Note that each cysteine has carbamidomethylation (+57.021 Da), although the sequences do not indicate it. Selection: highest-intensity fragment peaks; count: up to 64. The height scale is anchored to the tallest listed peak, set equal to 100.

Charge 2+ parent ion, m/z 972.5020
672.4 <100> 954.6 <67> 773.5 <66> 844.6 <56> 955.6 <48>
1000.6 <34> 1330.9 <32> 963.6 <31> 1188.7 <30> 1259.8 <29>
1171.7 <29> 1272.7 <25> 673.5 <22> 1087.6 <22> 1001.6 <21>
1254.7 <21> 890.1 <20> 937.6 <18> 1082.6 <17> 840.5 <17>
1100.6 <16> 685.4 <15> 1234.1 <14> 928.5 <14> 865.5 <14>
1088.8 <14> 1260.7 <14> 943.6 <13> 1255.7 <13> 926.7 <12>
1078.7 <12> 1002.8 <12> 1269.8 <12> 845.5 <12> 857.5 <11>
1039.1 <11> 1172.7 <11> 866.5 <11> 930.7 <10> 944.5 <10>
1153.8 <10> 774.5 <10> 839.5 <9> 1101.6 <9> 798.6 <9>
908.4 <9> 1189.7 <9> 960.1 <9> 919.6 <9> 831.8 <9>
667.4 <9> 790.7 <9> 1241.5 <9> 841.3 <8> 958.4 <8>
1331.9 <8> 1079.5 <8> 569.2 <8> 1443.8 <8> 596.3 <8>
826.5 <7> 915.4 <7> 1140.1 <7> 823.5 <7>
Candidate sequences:
1) QVDASIAATSGVATPEDAIK (high)
Modified residues: none; Formula: C82H138N22O32; Precursor mass error: +2.4 ppm; Intensity explained: 62%; Backbone bonds with an ion: 10 of 19; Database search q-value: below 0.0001; Protein match: Dihydroorotate dehydrogenase 2 (H641_03812, U1FC64); Precursor neutral mass: 1942.989 Da; Order taken from the database: Q1-S5, P15-K20
Assignments: 672.4: y6, 773.5: y7 +T, 844.6: y8 +A, 943.6: y9 +V, 1000.6: y10 +G, 1087.6: y11 +S, 1188.7: y12 +T, 1259.8: y13 +A, 1330.9: y14 +A, 1443.8: y15 +I, 685.4: b7, 857.5: b9 +AT, 1100.6: b12 +SGV, 1171.7: b13 +A, 1272.7: b14 +T, 826.5: y8-H2O, 596.3: b6-H2O, 667.4: b7-H2O, 839.5: b9-H2O, 840.5: b9-NH3, 1082.6: b12-H2O, 1254.7: b14-H2O, 963.6: p-H2O 2+, 673.5: y6 isotope, 774.5: y7 isotope, 841.3: b9-NH3 isotope, 845.5: y8 isotope, 1088.8: y11 isotope, 1101.6: b12 isotope, 1172.7: b13 isotope, 1189.7: y12 isotope, 1260.7: y13 isotope, 1331.9: y14 isotope

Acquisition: Organism: Cutibacterium granulosum DSM 20700. The digest was prepared with trypsin. Fragment spectra were generated by CID and measured on Orbitrap Fusion Lumos. Low-resolution MS/MS; allow 0.5 m/z on fragment masses.